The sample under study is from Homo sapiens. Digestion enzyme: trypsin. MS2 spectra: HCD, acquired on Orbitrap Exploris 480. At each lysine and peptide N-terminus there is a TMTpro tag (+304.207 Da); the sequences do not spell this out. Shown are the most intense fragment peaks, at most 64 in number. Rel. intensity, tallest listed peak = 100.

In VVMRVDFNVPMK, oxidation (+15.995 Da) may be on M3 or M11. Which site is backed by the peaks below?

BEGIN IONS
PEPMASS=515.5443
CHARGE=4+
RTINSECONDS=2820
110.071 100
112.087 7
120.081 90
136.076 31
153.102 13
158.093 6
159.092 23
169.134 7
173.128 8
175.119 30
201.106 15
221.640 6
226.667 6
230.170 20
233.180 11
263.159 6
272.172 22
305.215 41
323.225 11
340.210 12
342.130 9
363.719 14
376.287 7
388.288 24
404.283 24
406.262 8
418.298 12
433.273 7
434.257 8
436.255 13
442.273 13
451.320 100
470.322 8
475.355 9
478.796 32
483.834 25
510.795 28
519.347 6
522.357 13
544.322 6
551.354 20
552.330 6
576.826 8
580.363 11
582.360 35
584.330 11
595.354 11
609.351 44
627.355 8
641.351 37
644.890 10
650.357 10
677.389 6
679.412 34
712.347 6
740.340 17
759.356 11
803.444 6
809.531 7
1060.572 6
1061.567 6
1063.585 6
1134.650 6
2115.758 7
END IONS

M3 is the site: VVM(ox)RVDFNVPMK. y2 at 582.360, b8++ at 641.351 and y3 at 679.412 can be matched with the modification on M3, but not with it on M11.

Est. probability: 0.99
Fragment assignments: y1 +K (451.320), y2 +M (582.360), y3 +P (679.412), y3++ (340.210), b1 +V (404.283), b6++ (510.795), b7++ +F (584.330), b8++ +N (641.351), a1 (376.287), a2 (475.355), immonium R-NH3 (112.087), immonium F (120.081), intact tag (305.215)